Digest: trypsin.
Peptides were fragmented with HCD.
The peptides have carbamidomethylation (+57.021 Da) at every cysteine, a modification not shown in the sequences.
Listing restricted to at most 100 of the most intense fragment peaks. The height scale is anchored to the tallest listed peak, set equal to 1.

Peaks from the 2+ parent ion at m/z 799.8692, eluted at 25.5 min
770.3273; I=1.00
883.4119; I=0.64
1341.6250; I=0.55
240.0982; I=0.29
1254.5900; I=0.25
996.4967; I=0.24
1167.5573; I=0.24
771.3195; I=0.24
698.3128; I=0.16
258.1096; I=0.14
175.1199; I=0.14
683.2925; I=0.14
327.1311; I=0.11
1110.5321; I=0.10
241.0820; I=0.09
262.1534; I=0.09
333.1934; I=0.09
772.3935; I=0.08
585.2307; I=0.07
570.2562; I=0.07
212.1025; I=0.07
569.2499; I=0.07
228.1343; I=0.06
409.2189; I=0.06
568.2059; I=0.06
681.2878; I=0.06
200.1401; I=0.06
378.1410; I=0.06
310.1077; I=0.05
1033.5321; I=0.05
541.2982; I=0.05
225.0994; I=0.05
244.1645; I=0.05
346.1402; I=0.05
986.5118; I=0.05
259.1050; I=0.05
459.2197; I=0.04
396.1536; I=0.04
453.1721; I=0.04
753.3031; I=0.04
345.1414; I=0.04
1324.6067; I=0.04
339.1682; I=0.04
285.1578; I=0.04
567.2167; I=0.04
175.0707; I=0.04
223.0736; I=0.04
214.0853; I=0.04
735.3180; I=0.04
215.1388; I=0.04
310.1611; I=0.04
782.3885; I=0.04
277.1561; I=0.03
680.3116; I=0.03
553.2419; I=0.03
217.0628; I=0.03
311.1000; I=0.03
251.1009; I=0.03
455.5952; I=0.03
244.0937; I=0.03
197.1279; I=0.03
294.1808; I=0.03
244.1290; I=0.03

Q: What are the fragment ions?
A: y1 +R at 175.12, y2 +S at 262.15, y3 +F at 409.22, y4 +C at 569.25, y5 +N at 683.29, y6 +S at 770.33, y7 +I at 883.41, y8 +L at 996.50, y9 +N at 1110.53, y10 +G at 1167.56, y11 +S at 1254.59, y12 +S at 1341.63, b2 +EQ at 258.11, b3 +S at 345.14, y6-NH3 at 753.30, y12-NH3 at 1324.61, b2-H2O at 240.10, b2-NH3 at 241.08, b3-H2O at 327.13, b6-H2O at 585.23, b7-H2O at 698.31, internal SS at 175.07, internal NL-CO at 200.14, internal NL at 228.13, internal SGN at 259.11, internal GNL at 285.16

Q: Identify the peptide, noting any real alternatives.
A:
1) EQSSGNLISNCFSR	99%

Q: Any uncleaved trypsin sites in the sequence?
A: The peptide contains none.